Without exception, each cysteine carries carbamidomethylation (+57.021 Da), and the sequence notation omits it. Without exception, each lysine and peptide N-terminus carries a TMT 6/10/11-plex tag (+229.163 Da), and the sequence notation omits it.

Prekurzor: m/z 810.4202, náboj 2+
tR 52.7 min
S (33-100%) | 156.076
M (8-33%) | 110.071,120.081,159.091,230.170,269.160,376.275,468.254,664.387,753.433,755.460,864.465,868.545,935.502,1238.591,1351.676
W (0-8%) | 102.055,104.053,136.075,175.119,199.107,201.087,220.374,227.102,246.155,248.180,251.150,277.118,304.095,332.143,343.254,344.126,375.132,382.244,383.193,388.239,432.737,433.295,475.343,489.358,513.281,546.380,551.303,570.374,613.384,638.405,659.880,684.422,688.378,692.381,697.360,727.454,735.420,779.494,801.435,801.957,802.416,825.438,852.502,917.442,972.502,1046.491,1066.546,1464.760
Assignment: GTYLAEAMGDLIH
Match confidence: high
Modifications: only the fixed ones
Monoisotopic mass: 1618.8228 Da
Error: +1.9 ppm
Matched intensity: 55%
Source protein: Universal stress protein (DQK91_15740, A0A6P1ZDY6)
Observed mass: 1618.826 Da
Order not fixed by the main ion series: G1-T2, G9-D10
What each peak is: 102.055: immonium E; 104.053: immonium M; 110.071: immonium H; 136.075: immonium Y; 156.076: y1; 201.087: int AE; 230.170: tag ion; 251.150: y2-H2O; 269.160: y2; 304.095: int MGD; 375.132: int AMGD; 382.244: y3; 388.239: b2; 551.303: b3; 664.387: b4; 735.420: b5; 864.465: b6; 935.502: b7; 1066.546: b8; 1238.591: b10; 1351.676: b11; 1464.760: b12

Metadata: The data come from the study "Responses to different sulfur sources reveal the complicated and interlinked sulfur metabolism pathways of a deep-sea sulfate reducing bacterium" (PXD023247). The specimen is from Oceanidesulfovibrio marinus. Sample conditions: run type: fraction series; strain: CS1; material: cells. The peptides come from proteins digested with trypsin. MS instrument: Q Exactive Plus | fragmentation: HCD.